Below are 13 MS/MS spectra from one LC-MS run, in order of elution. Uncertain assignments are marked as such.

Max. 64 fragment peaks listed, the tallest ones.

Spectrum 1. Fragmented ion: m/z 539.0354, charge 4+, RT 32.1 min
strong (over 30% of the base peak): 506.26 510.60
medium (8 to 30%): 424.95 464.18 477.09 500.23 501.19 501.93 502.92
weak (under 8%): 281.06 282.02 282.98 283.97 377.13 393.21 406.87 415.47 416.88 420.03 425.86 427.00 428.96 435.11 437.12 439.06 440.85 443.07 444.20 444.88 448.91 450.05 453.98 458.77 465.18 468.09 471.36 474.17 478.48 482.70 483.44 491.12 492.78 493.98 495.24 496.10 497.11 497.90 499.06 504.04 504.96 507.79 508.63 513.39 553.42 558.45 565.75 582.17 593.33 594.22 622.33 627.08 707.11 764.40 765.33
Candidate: DQPRRRRQAPQGNEAFAR
Confidence in the match: strong, 90%
Fragment ions: 393.21 y3, 464.18 y4, 593.33 y5, 764.40 y7, 497.11 b4, 477.09 b12-H2O³⁺

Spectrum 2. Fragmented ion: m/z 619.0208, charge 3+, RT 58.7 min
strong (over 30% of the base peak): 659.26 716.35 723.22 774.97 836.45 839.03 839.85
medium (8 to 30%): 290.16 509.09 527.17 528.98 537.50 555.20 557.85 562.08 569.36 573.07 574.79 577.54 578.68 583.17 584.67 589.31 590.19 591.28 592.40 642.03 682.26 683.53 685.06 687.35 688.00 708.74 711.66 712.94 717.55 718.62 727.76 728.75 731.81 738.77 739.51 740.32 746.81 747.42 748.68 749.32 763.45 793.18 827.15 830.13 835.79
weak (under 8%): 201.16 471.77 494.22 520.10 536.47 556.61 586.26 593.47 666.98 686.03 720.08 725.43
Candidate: ALSANQKKLLKAPLAEC(cam)
Confidence in the match: moderate, 65%
Fragment ions: 589.31 y5, 836.45 y15²⁺, 774.97 b15²⁺, 839.03 b16²⁺

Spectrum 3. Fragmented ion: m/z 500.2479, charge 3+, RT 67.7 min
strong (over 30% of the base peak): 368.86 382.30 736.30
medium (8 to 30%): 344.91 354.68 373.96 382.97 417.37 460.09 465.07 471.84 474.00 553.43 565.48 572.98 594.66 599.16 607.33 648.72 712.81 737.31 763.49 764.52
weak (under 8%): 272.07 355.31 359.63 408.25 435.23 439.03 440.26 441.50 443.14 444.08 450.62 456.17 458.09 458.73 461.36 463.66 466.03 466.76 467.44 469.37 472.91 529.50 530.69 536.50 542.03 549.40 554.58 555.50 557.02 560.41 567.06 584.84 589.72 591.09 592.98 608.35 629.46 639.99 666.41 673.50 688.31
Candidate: DRYN(deam)GEPLIHVQG
Confidence in the match: strong, 90%
Fragment ions: 440.26 y4, 553.43 y5, 666.41 y6, 763.49 y7, 382.30 y7²⁺, 435.23 b3, 607.33 b5, 736.30 b6, 368.86 b6²⁺, 474.00 b8²⁺, 599.16 b10²⁺, 648.72 b11²⁺, 712.81 b12²⁺, 417.37 b7²⁺ or b3-H2O, 554.58 y5 M+1, 608.35 b5 M+1, 737.31 b6 M+1, 764.52 y7 M+1

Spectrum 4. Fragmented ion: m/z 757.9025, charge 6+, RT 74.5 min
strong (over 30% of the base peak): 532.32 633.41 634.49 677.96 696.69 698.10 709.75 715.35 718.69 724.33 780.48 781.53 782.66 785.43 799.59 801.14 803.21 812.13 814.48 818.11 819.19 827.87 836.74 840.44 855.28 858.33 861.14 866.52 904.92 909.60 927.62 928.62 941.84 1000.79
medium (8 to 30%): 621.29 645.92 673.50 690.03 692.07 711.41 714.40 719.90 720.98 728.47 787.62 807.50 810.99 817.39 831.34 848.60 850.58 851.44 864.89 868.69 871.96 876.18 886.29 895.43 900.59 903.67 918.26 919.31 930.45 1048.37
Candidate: DTFKEPTQRSAARKTVKKTFEEKYQSGKSAWFFTPLRF picked at isotope +1
Confidence in the match: strong, 90%
Fragment ions: 532.32 y4, 633.41 y5, 780.48 y6, 927.62 y7, 621.29 b5, 930.45 b8-NH3, 634.49 y5 M+1, 781.53 y6 M+1, 928.62 y7 M+1

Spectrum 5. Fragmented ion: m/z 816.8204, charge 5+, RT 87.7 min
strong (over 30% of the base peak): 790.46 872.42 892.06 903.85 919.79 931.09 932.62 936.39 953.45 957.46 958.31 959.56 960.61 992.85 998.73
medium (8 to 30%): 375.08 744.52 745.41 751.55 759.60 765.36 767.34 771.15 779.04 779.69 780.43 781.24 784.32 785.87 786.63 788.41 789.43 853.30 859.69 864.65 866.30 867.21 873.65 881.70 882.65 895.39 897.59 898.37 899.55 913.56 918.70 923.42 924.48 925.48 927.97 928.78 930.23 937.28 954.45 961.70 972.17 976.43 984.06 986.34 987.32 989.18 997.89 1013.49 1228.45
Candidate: DHTNGAHNLLSTYRVAVVRGGMEVEVWKSGAGAQLPMK picked at isotope +1
Confidence in the match: strong, 90%
Fragment ions: 375.08 y3, 744.52 y7, 872.42 y9, 959.56 y10, 751.55 y14²⁺, 931.09 y17²⁺, 936.39 b26³⁺, 960.61 y10 M+1

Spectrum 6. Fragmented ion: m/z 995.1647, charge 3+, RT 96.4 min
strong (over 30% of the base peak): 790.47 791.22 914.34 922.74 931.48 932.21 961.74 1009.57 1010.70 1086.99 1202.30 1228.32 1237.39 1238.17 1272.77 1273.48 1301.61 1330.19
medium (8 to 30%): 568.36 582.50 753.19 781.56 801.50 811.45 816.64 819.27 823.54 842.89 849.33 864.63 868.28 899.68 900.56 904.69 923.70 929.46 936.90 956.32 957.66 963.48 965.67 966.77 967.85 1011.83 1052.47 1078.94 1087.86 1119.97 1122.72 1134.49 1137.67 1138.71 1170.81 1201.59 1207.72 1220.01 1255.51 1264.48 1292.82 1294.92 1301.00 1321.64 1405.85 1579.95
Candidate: EKFYIGNLLRTEDGPQLPTTGAAAGGSGY
Confidence in the match: strong, 90%
Fragment ions: 582.50 y7, 811.45 y10, 1009.57 y12, 1122.72 y13, 568.36 b4, 965.67 b8, 1579.95 b13, 790.47 b13²⁺, 819.27 b14²⁺, 931.48 b16²⁺, 1086.99 b19²⁺, 1137.67 b20²⁺, 1237.39 b23²⁺, 1272.77 b24²⁺, 1301.61 b25²⁺, 922.74 b16-H2O²⁺, 1228.32 b23-H2O²⁺, 1010.70 y12 M+1

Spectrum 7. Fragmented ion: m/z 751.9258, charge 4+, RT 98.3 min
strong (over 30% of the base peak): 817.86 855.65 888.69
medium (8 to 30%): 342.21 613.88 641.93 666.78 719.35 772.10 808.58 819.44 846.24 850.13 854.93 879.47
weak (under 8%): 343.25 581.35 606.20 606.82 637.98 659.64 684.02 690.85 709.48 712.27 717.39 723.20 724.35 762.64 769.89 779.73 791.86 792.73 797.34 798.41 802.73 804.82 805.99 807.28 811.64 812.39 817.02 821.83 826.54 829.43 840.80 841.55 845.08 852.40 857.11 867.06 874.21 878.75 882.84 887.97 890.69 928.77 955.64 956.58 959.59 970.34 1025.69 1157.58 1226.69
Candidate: DRPVIKVFPLNSSEISRPNYHIVPLI picked at isotope +1
Confidence in the match: very strong, 98%
Fragment ions: 342.21 y3, 819.44 y14²⁺, 613.88 y16³⁺, 846.24 y22³⁺, 879.47 y23³⁺, 581.35 b5, 709.48 b6, 808.58 b7, 955.64 b8, 970.34 b17²⁺, 772.10 b20³⁺, 817.86 b21³⁺, 956.58 b8 M+1

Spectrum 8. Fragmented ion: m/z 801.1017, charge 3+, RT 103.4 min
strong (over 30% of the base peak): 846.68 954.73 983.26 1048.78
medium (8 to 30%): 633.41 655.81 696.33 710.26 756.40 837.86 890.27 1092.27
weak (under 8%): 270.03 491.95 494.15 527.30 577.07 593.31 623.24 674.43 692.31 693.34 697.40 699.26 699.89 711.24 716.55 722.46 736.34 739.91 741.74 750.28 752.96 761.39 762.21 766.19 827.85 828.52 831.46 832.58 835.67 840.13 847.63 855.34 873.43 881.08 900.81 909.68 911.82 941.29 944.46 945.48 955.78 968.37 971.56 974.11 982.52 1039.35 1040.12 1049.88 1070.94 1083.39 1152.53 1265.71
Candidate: EISRHIVFAVLKQAVSEGMSTV
Confidence in the match: very strong, 99%
Fragment ions: 494.15 y5, 710.26 y7, 736.34 b6, 982.52 b8, 1152.53 b10, 1265.71 b11, 633.41 b11²⁺, 761.39 b13²⁺, 846.68 b15²⁺, 954.73 b17²⁺, 983.26 b18²⁺, 655.81 b18³⁺, 1048.78 b19²⁺, 1092.27 b20²⁺, 692.31 y7-H2O, 756.40 b21-H2O³⁺ or b21-NH3³⁺, 837.86 b15-H2O²⁺ or b15-NH3²⁺, 890.27 b16²⁺ or y17²⁺, 711.24 y7 M+1

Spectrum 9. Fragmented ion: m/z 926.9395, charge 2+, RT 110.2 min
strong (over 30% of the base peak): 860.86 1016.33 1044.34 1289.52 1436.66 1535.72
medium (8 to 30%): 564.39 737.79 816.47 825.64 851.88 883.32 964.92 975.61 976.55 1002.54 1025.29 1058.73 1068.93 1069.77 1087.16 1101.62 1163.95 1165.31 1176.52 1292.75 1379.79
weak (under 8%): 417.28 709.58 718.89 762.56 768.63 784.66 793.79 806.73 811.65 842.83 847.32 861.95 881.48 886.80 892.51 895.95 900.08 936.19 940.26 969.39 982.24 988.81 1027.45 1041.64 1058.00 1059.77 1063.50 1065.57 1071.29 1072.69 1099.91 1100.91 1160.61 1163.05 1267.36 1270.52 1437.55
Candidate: DASSLSN(deam)GWKELFVNAN
Confidence in the match: strong, 95%
Fragment ions: 417.28 y4, 564.39 y5, 1292.75 y11, 1379.79 y12, 1176.52 b11, 1289.52 b12, 1436.66 b13, 1535.72 b14, 1160.61 y10-NH3, 860.86 b16²⁺ or y16-H2O²⁺, 1437.55 b13 M+1

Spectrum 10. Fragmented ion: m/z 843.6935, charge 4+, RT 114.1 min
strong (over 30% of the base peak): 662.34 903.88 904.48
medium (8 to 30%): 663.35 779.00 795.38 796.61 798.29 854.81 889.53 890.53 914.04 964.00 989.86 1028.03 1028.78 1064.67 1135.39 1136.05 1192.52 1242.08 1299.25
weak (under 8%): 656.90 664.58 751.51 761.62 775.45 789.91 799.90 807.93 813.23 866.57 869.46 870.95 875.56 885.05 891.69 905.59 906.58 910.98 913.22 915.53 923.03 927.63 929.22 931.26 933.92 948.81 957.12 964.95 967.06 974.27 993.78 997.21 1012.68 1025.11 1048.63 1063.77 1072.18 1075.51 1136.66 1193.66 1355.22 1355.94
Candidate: DLIDNGASRELQMIDRVQSQLVNLPINRY picked at isotope +1
Confidence in the match: moderate, 65%
Not ruled out: DLIDNGASRELQMIDRVQSQ(deam)LVNLPINRY - very weak, 15%; DLIDNGASRELQMIDRVQSQLVN(deam)LPINRY - very weak, 5%; DLIDNGASRELQMIDRVQ(deam)SQLVNLPINRY - very weak, 5%
Fragment ions, taking the likeliest candidate: 662.34 y5, 775.45 y6, 889.53 y7, 779.00 b14²⁺, 964.00 b17²⁺, 1028.03 b18²⁺, 1136.05 b20²⁺, 1192.52 b21²⁺, 795.38 b21³⁺, 1242.08 b22²⁺, 1355.22 b24²⁺, 903.88 b24³⁺, 663.35 y5 M+1

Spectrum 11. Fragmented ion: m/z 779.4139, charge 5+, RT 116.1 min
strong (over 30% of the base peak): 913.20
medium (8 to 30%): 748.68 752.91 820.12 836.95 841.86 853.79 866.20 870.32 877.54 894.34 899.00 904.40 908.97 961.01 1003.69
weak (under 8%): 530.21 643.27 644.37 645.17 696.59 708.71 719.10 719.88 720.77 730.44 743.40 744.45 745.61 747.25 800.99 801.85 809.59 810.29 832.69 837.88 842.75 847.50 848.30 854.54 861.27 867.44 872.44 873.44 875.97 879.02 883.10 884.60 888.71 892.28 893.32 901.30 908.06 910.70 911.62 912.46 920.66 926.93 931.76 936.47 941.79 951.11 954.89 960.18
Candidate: DEGDIELLKSYATGPYARELAAIKEDTEAVLKRIN picked at isotope +1
Confidence in the match: strong, 85%
Not ruled out: DEGDIELLKSYATGPYARELAAIKEDTEAVLKRIN(deam) - very weak, 5%
Fragment ions, taking the likeliest candidate: 820.12 y22³⁺, 853.79 y23³⁺

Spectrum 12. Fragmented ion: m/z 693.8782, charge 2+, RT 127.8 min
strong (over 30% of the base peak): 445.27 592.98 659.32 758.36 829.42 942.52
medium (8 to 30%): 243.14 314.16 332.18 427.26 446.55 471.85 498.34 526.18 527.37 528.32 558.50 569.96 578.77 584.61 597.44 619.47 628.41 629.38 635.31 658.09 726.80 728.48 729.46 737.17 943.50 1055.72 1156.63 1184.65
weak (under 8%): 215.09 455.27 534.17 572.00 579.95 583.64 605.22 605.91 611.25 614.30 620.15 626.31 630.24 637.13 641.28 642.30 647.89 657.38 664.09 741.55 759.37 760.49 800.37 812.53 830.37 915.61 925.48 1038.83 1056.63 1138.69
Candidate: DDKNSVVAILEAL
Confidence in the match: very strong, 99%
Fragment ions: 332.18 y3, 445.27 y4, 558.50 y5, 629.38 y6, 728.48 y7, 1156.63 y11, 659.32 b6, 758.36 b7, 829.42 b8, 942.52 b9, 471.85 b9²⁺, 1055.72 b10, 528.32 b10²⁺, 1184.65 b11, 592.98 b11²⁺, 628.41 b12²⁺, 314.16 y3-H2O, 427.26 y4-H2O, 1138.69 y11-H2O, 569.96 y11-H2O²⁺, 455.27 b4-H2O, 641.28 b6-H2O, 812.53 b8-NH3, 925.48 b9-NH3, 630.24 y6 M+1, 729.46 y7 M+1, 759.37 b7 M+1, 830.37 b8 M+1, 943.50 b9 M+1, 1056.63 b10 M+1

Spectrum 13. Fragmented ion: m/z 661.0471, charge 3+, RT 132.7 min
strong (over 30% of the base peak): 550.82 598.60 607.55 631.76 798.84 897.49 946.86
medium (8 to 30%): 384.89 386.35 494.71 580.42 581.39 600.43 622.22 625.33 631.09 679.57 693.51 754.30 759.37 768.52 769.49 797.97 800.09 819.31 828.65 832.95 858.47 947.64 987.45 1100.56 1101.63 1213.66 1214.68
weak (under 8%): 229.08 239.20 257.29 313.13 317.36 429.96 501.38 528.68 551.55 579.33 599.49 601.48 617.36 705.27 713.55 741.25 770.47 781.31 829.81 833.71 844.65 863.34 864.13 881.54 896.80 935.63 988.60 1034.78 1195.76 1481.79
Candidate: (ac)-DVEPYLVELLPAVIAKVA
Confidence in the match: strong, 85%
Fragment ions: 317.36 y3, 501.38 y5, 600.43 y6, 768.52 y8, 384.89 y8²⁺, 881.54 y9, 798.84 y15²⁺, 759.37 b6, 858.47 b7, 987.45 b8, 1100.56 b9, 550.82 b9²⁺, 1213.66 b10, 607.55 b10²⁺, 832.95 b15²⁺, 897.49 b16²⁺, 946.86 b17²⁺, 239.20 b2-H2O, 598.60 b10-H2O²⁺, 229.08 a2, 601.48 y6 M+1, 769.49 y8 M+1, 988.60 b8 M+1, 1101.63 b9 M+1

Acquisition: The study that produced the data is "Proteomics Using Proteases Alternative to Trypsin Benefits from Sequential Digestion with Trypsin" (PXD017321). The sample was sourced from Schizosaccharomyces pombe OY26. Instrument: LTQ Orbitrap Elite (fragmentation by CID). Fragment masses are of low resolution, good to about 0.5 m/z.